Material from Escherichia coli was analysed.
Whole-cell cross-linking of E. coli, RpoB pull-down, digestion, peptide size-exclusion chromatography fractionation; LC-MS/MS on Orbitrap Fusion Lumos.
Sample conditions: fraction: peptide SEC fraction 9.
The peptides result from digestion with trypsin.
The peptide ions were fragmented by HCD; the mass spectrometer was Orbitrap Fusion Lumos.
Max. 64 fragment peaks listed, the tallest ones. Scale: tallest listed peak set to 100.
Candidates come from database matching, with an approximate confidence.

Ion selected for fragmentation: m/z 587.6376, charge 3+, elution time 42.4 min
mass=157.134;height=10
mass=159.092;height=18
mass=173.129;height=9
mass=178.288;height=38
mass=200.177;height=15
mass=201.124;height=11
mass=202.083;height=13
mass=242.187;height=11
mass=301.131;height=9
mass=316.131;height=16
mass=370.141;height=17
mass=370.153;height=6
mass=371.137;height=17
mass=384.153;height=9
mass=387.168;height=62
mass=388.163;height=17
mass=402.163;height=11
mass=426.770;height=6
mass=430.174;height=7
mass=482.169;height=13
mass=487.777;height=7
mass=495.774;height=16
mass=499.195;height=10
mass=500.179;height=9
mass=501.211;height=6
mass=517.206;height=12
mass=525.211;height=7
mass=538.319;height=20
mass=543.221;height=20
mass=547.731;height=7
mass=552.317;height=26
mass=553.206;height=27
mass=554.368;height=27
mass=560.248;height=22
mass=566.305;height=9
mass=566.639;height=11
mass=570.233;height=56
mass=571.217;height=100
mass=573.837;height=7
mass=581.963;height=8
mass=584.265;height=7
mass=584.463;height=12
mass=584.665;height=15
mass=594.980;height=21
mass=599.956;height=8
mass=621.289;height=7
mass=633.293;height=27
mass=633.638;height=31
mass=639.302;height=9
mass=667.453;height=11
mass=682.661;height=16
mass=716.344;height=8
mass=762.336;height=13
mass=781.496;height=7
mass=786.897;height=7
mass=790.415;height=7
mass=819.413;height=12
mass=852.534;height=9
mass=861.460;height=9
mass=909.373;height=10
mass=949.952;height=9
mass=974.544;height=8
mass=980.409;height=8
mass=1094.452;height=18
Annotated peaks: 633.293: y5, 762.336: y6, 909.373: y7, 980.409: y8, 1094.452: y9, 547.731: y9²⁺, 554.368: b5, 667.453: b6, 781.496: b7, 852.534: b8, 426.770: b8²⁺, 200.177: a2, 566.305: prec-CH4SO³⁺, 581.963: prec-NH3³⁺, 566.639: prec-CH4SO³⁺+i
Sequence: KVVNIINAM[Oxidation]EPEMEK (probable)
Modified residues: oxidation on M9; Elemental formula: C75H129N19O25S2; Calculated monoisotopic mass: 1759.8848 Da; Precursor error: +3.5 ppm; Backbone bonds with an ion: 6 of 14; From protein: Protein translocase subunit SecA (secA, Q8X996); Position in protein: 23-37; Protein's organism: Escherichia coli; Order not shown by the fragments: K1-I5, P11-K15